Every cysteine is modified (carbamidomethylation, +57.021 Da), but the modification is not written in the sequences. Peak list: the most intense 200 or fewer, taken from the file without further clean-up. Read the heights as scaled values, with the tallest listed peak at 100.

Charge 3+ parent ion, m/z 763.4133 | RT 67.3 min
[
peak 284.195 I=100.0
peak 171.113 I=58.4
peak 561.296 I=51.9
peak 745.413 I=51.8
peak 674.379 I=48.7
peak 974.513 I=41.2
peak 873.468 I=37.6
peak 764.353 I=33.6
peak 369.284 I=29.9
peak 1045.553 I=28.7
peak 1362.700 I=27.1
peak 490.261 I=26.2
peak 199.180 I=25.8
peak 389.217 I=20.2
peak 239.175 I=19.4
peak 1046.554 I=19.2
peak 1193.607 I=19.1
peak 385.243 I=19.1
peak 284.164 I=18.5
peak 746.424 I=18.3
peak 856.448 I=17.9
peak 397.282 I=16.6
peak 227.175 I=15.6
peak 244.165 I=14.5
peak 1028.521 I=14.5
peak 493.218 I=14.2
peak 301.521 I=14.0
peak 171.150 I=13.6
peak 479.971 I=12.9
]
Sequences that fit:
1. VALITGGGSGIGLM(+15.99)ATQALATNGAK, very high, 99%
Mods: oxidation on M14 | Chemical formula: C97H170N28O33S | Cleavages seen: 12 of 24 | Protein: Uncharacterized protein (ASPBRDRAFT_137436, A0A1L9U4Y3) | Protein positions: 21-45 | Organism: Aspergillus brasiliensis | Stretches of unproven order: V1-A2, T5-I11, G12-M14, N22-K25
Peak labels: 389.217 (y4); 490.261 (y5); 561.296 (y6); 674.379 (y7); 745.413 (y8); 873.468 (y9); 974.513 (y10); 1045.553 (y11); 1362.700 (y14); 171.113 (b2); 284.195 (b3); 397.282 (b4); 856.448 (y9-NH3); 1028.521 (y11-NH3); 369.284 (a4); 199.180 (int(LI-CO)); 227.175 (int(LI)); 385.243 (int(LITG)); 1046.554 (y11 iso1)

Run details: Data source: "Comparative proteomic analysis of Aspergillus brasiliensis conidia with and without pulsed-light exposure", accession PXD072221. The material is from Aspergillus brasiliensis CBS 101740. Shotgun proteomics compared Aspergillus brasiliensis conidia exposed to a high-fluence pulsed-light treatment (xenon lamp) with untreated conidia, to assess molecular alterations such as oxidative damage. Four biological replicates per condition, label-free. Experimental condition: strain: CBS 101740; material: conidia; treatment: untreated control; dose: 0 J/cm2. The digesting enzyme was trypsin. The instrument in this experiment was Q Exactive HF.